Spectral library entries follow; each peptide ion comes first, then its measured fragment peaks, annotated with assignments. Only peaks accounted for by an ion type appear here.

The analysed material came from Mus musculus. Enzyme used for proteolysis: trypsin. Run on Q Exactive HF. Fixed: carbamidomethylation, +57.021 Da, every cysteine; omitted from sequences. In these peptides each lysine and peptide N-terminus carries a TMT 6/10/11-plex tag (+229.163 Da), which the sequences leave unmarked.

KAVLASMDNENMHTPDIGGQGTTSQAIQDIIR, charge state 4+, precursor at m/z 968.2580
101.071|92 <imm Q>; 104.053|95 <imm M>; 110.072|999 <imm H>; 175.119|260 <y1>; 213.087|173 <PD internal>;
216.098|54 <SQ internal>; 230.171|397 <intact tag>; 239.114|109 <HT internal>; 244.093|90 <NE internal>; 288.204|61 <y2>;
329.736|163 <b2 2+>; 357.177|59 <IQD internal>; 379.271|304 <b3 2+>; 401.287|310 <y3>; 435.813|206 <b4 2+>;
471.332|231 <b5 2+>; 514.848|228 <b6 2+>; 516.315|99 <y4>; 580.369|77 <b7 2+>; 587.428|86 <b1>;
637.882|501 <b8 2+>; 644.374|141 <y5>; 658.466|73 <b2>; 667.682|79 <b14 3+>; 694.903|288 <b9 2+>;
759.424|534 <b10 2+>; 807.935|160 <b11-NH3 2+>; 816.446|676 <b11 2+>; 828.495|220 <y7>; 870.620|94 <b4>;
881.967|190 <b12 2+>; 941.654|75 <b5>; 950.494|61 <b13 2+>; 956.557|81 <y8>; 1043.587|193 <y9>;
1144.635|138 <y10>; 1302.704|169 <y12>; 1544.802|103 <y15>; 1869.968|78 <y18>
Match confidence: firm, 99%

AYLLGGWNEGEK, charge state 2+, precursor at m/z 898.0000
136.076|51 <imm Y>; 159.092|47 <imm W>; 230.171|999 <intact tag>; 244.093|15 <NE internal>; 273.213|171 <a1>;
301.208|401 <b1>; 376.276|272 <y1>; 436.277|147 <a2>; 464.271|530 <b2>; 505.320|43 <y2>;
549.361|131 <a3>; 562.341|212 <y3>; 577.356|390 <b3>; 662.445|43 <a4>; 673.375|35 <y4-H2O>;
690.441|140 <b4>; 691.382|72 <y4>; 747.462|74 <b5>; 788.400|17 <y5-NH3>; 804.485|90 <b6>;
805.422|86 <y5>; 962.569|51 <a7>; 990.568|29 <b7>; 1048.526|55 <y7>; 1087.537|16 <y8-H2O>;
1088.527|16 <y8-NH3>; 1104.607|32 <b8>; 1105.547|133 <y8>; 1218.632|50 <y9>; 1233.646|23 <b9>;
1331.718|24 <y10>; 1494.778|19 <y11>
Match confidence: firm, 99%

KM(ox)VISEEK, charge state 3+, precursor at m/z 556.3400
102.056|43 <imm E>; 230.171|999 <intact tag>; 294.218|138 <b1 2+>; 358.266|476 <y1-H2O>; 367.736|46 <b2 2+>;
376.276|348 <y1>; 417.270|37 <b3 2+>; 505.319|174 <y2>; 535.007|407 <p-CH4SO 3+>; 587.428|99 <b1>;
634.362|113 <y3>; 670.466|62 <b2-CH4SO>; 721.395|385 <y4>; 769.534|60 <b3-CH4SO>; 834.480|171 <y5>;
882.621|47 <b4-CH4SO>; 1016.583|114 <y7-CH4SO>
Match confidence: firm, 99%

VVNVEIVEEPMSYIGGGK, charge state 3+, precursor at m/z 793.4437
102.056|124 <imm E>; 104.053|30 <imm M>; 136.076|135 <imm Y>; 185.165|27 <IV-CO internal>; 201.070|31 <MS-H2O internal>;
201.106|152 <PM-CO internal>; 201.123|51 <VE-CO internal>; 213.160|33 <IV internal>; 219.080|29 <MS internal>; 223.108|59 <SY-CO internal>;
229.101|134 <PM internal>; 229.118|115 <VE internal>; 230.171|336 <intact tag>; 241.083|56 <EE-H2O internal>; 251.102|23 <SY internal>;
259.093|70 <EE internal>; 298.122|242 <PMS-H2O internal>; 301.244|74 <a1>; 316.133|132 <PMS internal>; 329.239|155 <b1>;
358.162|26 <VEE internal>; 376.276|133 <y1>; 428.307|130 <b2>; 433.298|120 <y2>; 479.197|29 <PMSY internal>;
490.319|244 <y3>; 514.357|21 <a3>; 542.351|300 <b3>; 547.341|852 <y4>; 613.424|82 <a4>;
641.420|285 <b4>; 660.426|314 <y5>; 742.468|66 <a5>; 753.434|21 <b5-NH3>; 770.463|999 <b5>;
823.489|106 <y6>; 855.551|48 <a6>; 883.547|491 <b6>; 910.522|101 <y7>; 982.616|173 <b7>;
1041.560|26 <y8>; 1111.659|133 <b8>; 1138.616|72 <y9>; 1240.701|115 <b9>
Match confidence: firm, 99%

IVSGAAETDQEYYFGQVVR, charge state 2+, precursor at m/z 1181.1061
101.072|38 <imm Q>; 102.056|14 <imm E>; 120.081|42 <imm F>; 136.076|114 <imm Y>; 158.093|47 <y1-NH3>;
175.119|199 <y1>; 186.088|41 <GQ internal>; 216.098|17 <SGA internal>; 217.083|14 <TD internal>; 230.171|999 <intact tag>;
257.161|39 <y2-NH3>; 258.108|14 <QE internal>; 272.124|14 <AAE internal>; 285.156|37 <GQV internal>; 315.260|374 <a1>;
333.158|31 <FGQ internal>; 343.255|532 <b1>; 345.141|32 <TDQ internal>; 373.136|17 <DQE internal>; 414.328|51 <a2>;
421.174|18 <QEY internal>; 442.323|174 <b2>; 501.360|14 <a3>; 529.357|106 <b3>; 558.337|39 <y5>;
586.377|110 <b4>; 629.422|58 <a5>; 657.414|153 <b5>; 705.405|31 <y6>; 728.453|87 <b6>;
829.501|16 <a7>; 857.494|99 <b7>; 868.467|18 <y7>; 958.543|14 <b8>; 1031.530|98 <y8>;
1073.566|78 <b9>; 1201.622|14 <b10>; 1202.631|15 <b10 isotope>; 1271.612|34 <y10-NH3>; 1288.634|119 <y10>;
1289.636|123 <y10 isotope>; 1330.671|41 <b11>; 1504.707|35 <y12>
Match confidence: firm, 99%